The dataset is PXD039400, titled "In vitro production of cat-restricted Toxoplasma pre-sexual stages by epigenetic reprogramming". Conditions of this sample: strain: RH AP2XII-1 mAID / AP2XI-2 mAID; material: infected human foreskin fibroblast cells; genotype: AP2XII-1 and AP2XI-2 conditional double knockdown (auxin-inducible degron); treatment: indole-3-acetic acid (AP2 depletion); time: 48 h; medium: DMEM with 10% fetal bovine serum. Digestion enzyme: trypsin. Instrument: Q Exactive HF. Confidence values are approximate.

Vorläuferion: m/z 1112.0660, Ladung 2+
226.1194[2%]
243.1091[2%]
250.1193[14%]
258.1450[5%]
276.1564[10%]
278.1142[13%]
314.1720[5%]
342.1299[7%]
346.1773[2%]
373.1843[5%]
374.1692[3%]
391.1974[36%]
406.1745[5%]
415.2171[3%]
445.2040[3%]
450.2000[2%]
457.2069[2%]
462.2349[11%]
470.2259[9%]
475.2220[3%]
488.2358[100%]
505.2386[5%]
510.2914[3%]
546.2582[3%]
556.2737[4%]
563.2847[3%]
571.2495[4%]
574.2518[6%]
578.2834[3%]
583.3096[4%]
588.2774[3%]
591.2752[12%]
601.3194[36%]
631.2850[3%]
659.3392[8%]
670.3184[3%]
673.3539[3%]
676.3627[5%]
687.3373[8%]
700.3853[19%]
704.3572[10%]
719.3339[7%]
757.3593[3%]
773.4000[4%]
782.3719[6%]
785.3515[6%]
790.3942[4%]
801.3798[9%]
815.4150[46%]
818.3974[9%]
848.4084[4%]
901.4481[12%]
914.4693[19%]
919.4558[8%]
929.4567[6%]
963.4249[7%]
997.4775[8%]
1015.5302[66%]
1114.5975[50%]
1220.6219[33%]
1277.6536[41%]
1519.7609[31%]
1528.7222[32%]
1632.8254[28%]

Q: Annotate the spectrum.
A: 276.1564: y2, 488.2358: y4, 601.3194: y5, 700.3853: y6, 815.4150: y7, 914.4693: y8, 1015.5302: y9, 1114.5975: y10, 1277.6536: y11, 1519.7609: y13, 1632.8254: y14, 278.1142: b2, 391.1974: b3, 462.2349: b4, 591.2752: b5, 704.3572: b6, 818.3974: b7, 258.1450: y2-H2O, 470.2259: y4-H2O, 583.3096: y5-H2O, 373.1843: b3-H2O, 374.1692: b3-NH3, 445.2040: b4-NH3, 574.2518: b5-NH3, 687.3373: b6-NH3, 801.3798: b7-NH3, 250.1193: a2, 563.2847: a5, 676.3627: a6, 243.1091: internal-NQ, 314.1720: internal-LAE, 342.1299: internal-PDE, 406.1745: internal-NQY, 415.2171: internal-VTVD, 505.2386: internal-NQYV

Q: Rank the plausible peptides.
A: NYLAELNQYVTVDVLPDEK (prob. 99%)

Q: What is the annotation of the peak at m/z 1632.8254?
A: m/z 1632.8254: y14, the last 14 residues (LNQYVTVDVLPDEK), charge 1+.

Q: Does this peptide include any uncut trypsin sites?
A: There are none.

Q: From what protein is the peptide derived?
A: E1 ubiquitin-activating enzyme (TGVEG_290290, V4ZP46, Toxoplasma gondii), residues 99 to 117; it is shared, with other genes numbering 1.

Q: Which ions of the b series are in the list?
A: b2, b3, b4, b5, b6 and b7.